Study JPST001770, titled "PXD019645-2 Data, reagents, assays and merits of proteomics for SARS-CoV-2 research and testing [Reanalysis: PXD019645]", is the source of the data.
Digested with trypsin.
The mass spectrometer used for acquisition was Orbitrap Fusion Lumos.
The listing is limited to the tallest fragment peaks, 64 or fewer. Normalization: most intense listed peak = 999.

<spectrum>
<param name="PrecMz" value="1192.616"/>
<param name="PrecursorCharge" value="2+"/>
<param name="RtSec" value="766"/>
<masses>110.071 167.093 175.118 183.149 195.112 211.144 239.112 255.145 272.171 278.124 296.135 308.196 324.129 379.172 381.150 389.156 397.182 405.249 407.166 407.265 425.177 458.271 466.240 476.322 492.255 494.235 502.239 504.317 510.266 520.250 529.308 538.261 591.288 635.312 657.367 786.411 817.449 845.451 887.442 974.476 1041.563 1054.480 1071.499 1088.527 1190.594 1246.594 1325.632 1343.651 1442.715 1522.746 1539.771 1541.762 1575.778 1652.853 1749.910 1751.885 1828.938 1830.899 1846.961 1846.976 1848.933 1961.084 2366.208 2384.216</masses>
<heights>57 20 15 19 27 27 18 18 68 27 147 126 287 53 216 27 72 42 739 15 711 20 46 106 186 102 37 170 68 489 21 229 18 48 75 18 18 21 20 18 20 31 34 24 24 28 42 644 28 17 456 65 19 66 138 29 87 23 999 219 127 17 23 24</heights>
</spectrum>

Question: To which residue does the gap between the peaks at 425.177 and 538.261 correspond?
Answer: Here the gap is 113.084, a match for leucine or isoleucine (L/I) with its residue mass of 113.084.

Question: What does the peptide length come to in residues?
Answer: Its length is 23 residues.

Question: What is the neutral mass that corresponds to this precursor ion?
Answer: The neutral mass is 2383.217 Da, from (m/z − 1.00728) × 2.

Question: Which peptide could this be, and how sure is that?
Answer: [Acetyl]-SGHTLPPLPVPGTNSTEQASVPR
Chance of being right: 99%

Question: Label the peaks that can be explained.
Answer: H immonium at 110.07; y1 at 175.12; internal LP-28 at 183.15; internal PP at 195.11; internal LP at 211.14; internal HT at 239.11; y2-17 at 255.15; y2 at 272.17; a3 at 296.14; internal LPP at 308.20; b3 at 324.13; a4 at 397.18; internal PPLP at 405.25; b4-18 at 407.17; internal PLPV at 407.27; b4 at 425.18; y4 at 458.27; internal PPLPV at 504.32; a5 at 510.27; b5-18 at 520.25; y5 at 529.31; b5 at 538.26; b6 at 635.31; y6 at 657.37; y7 at 786.41; a8 at 817.45; b8 at 845.45; b10 at 1041.56; y10-17 at 1071.50; y10 at 1088.53; y12 at 1246.59; y13-18 at 1325.63; y13 at 1343.65; y14 at 1442.72; y15-17 at 1522.75; y15 at 1539.77; y16 at 1652.85; y17 at 1749.91; y18-18 at 1828.94; y18 at 1846.96; precursor at 2384.22